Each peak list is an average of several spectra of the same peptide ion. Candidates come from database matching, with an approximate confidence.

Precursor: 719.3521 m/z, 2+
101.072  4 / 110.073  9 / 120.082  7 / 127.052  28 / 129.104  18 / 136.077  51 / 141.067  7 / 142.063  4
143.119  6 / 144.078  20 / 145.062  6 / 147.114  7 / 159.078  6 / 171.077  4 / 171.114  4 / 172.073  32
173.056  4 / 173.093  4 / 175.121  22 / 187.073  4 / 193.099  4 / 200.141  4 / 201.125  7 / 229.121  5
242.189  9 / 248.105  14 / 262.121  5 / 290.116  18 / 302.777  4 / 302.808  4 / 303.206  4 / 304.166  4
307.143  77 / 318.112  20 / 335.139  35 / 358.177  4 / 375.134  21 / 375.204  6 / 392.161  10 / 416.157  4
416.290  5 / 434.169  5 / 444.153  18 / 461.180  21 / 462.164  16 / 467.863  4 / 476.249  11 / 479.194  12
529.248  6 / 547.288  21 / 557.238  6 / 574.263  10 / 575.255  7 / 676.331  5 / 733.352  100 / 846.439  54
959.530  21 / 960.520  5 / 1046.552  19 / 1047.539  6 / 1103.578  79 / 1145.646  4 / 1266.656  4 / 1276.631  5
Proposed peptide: (+57.02)-NYGSLIGEATAER [99%]
Formula: C60H96N18O23 | Calculated mass: 1436.6896 Da
Peaks accounted for: 127.052 [internal-GS-H2O] | 136.077 [imm Y] | 143.119 [internal-IG-CO] | 144.078 [a1] | 145.062 [internal-GS] | 159.078 [internal-GE-CO] | 171.114 [internal-IG] | 172.073 [b1] | 173.093 [internal-AT] | 175.121 [y1] | 187.073 [internal-GE] | 201.125 [internal-SL] | 304.166 [y2] | 307.143 [a2] | 318.112 [b2-NH3] | 335.139 [b2] | 358.177 [y3-NH3] | 375.134 [b3-NH3] | 375.204 [y3] | 392.161 [b3] | 461.180 [b4-H2O] | 462.164 [b4-NH3] | 476.249 [y4] | 479.194 [b4] | 547.288 [y5] | 574.263 [b5-H2O] | 575.255 [b5-NH3] | 676.331 [y6] | 733.352 [y7] | 846.439 [y8] | 959.530 [y9] | 960.520 [y9+i] | 1046.552 [y10] | 1047.539 [y10+i] | 1103.578 [y11] | 1266.656 [y12]

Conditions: Organism of origin: Escherichia coli. Fragmentation was carried out by HCD.